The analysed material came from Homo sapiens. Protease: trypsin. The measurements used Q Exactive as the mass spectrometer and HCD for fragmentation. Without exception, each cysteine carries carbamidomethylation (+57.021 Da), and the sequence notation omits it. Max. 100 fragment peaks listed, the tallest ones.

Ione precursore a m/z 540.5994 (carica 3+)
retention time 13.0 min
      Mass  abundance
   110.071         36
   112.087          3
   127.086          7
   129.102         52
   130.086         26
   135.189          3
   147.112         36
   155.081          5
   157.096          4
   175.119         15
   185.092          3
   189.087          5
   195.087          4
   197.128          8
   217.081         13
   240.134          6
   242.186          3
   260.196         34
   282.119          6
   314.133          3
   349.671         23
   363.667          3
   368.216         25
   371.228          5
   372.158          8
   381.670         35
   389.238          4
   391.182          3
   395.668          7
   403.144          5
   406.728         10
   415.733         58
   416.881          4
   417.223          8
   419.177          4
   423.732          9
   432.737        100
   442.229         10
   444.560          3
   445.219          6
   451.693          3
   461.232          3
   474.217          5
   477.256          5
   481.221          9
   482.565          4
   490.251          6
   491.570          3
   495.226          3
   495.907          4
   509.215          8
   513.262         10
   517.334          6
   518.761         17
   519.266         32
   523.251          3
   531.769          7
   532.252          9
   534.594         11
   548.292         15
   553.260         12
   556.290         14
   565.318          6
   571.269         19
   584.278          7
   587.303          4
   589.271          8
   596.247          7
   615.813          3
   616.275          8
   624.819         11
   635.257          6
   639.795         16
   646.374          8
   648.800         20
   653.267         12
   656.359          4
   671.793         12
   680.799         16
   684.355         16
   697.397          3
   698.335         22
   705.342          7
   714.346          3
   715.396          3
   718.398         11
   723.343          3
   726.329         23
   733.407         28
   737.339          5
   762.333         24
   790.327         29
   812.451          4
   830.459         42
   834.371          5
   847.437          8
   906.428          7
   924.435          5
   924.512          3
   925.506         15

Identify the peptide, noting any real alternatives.
(pyro)-QLM(ox)HSGHPSEKEIK [confident, 99%]

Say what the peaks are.
- 415.733: y7 2+
- 129.102: y1-H2O
- 830.459: y7
- 147.112: y1
- 110.071: immonium H
- 260.196: y2
- 519.266: parent-CH4SO 3+
- 790.327: b7
- 733.407: y6
- 130.086: y1-NH3
- 762.333: a7
- 726.329: b7-CH4SO
- 698.335: y12 2+
- 571.269: internal-PSEKE
- 684.355: internal-PSEKEI
- 680.799: b12 2+
- 556.290: y10 2+
- 671.793: b12-H2O 2+
- 653.267: b6
- 624.819: y11 2+
- 534.594: parent-H2O 3+
- 406.728: y7-H2O 2+
- 442.229: internal-PSEK
- 481.221: a4
- 532.252: b5-CH4SO
- 616.275: b11 2+
- 509.215: b4
- 372.158: b3
- 197.128: a2
- 589.271: b6-CH4SO
- 646.374: y5
- 395.668: b7 2+
- 596.247: b5
- 282.119: internal-HSG
- 445.219: b4-CH4SO
- 517.334: y4
- 635.257: b6-H2O
- 371.228: y3-H2O
- 474.217: internal-SEKE
- 737.339: b13 2+
- 812.451: y7-H2O
- 389.238: y3
- 419.177: internal-HSGH
- 416.881: y11 3+
- 715.396: y6-H2O
- 615.813: y11-H2O 2+
- 242.186: y2-H2O
- 314.133: internal-PSE